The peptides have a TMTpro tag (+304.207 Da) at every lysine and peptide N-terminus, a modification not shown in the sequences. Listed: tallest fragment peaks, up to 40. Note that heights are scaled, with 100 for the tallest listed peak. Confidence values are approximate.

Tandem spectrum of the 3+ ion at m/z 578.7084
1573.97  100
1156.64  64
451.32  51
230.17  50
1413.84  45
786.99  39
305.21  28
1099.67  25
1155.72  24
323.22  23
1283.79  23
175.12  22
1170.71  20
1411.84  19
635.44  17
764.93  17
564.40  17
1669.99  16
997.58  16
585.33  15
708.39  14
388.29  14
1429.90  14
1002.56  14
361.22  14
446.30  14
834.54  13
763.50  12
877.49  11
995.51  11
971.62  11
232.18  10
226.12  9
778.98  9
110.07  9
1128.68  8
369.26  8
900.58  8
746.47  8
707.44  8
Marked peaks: [(305.21, "whole tag"), (369.26, "b1^2+"), (451.32, "y1"), (564.40, "y2"), (635.44, "y3"), (746.47, "y4-NH3"), (763.50, "y4"), (834.54, "y5"), (900.58, "b2"), (971.62, "b3"), (1099.67, "b4"), (1170.71, "b5"), (1283.79, "b6")]
First choice: KYAQAIK (99%)
Mods: only the fixed ones; Chemical formula: C62[13C]21H139N13[15N]6O19; Calculated mass: 1733.1021 Da; Mass error: +0.7 ppm; Share of listed intensity explained: 28%; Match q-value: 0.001; Protein: General transcription factor II-I (Gtf2i, Q9ESZ8); Species: Mus musculus; Neutral mass: 1733.103 Da; Residues whose order the peaks leave open: none

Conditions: The sample was taken from Mus musculus. Recorded for this sample: strain: C57BL/6J; genotype: wild type; mixed in run: ages 6, 15, 24 and 30 months. Proteins were proteolysed with trypsin. Acquisition instrument: Orbitrap Fusion Lumos.